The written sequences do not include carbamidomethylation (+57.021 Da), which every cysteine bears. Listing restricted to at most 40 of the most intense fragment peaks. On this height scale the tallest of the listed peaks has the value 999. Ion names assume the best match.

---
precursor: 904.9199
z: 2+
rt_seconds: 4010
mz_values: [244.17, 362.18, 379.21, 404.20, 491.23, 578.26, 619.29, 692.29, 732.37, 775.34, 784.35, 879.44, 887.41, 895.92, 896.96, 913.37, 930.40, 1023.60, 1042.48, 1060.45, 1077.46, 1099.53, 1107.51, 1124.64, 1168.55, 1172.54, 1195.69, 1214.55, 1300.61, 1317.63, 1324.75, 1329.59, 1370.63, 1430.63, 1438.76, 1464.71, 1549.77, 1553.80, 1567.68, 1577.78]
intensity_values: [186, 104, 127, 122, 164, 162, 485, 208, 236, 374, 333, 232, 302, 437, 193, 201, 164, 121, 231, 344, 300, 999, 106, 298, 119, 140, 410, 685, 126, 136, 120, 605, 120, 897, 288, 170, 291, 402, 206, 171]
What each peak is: 244.17 y2 +PK; 404.20 y3 +C; 491.23 y4 +S; 619.29 y6 +GA; 732.37 y7 +I; 879.44 y8 +F; 1099.53 y10 +GY; 1214.55 y11 +N[+0.9840]; 1329.59 y12 +D; 1430.63 y13 +T; 1567.68 y14 +H; 784.35 y14 2+; 379.21 b3 +QLH; 930.40 b8; 1077.46 b9 +F; 775.34 y14-H2O 2+; 362.18 b3-NH3; 578.26 b5-NH3; 692.29 b6-H2O; 913.37 b8-NH3; 1060.45 b9-NH3; 1172.54 b10-H2O; 1300.61 b12-H2O; 895.92 precursor-H2O 2+
Possible peptides:
- QLHTDN[+0.9840]GYFIGASCPK - almost certain
Modified residues: deamidation on N6
Theoretical neutral mass: 1807.8199 Da
Precursor error: +2.9 ppm
Backbone bonds with an ion: 11 of 15
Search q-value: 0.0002

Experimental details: The study covers Homo sapiens and Toxoplasma gondii RH. Sample details: strain: RH AP2XII-1 mAID / AP2XI-2 mAID; material: infected human foreskin fibroblast cells; genotype: AP2XII-1 and AP2XI-2 conditional double knockdown (auxin-inducible degron); treatment: indole-3-acetic acid (AP2 depletion); time: 48 h; medium: DMEM with 10% fetal bovine serum. Proteins were proteolysed with trypsin. What were the spectra measured on? Q Exactive HF.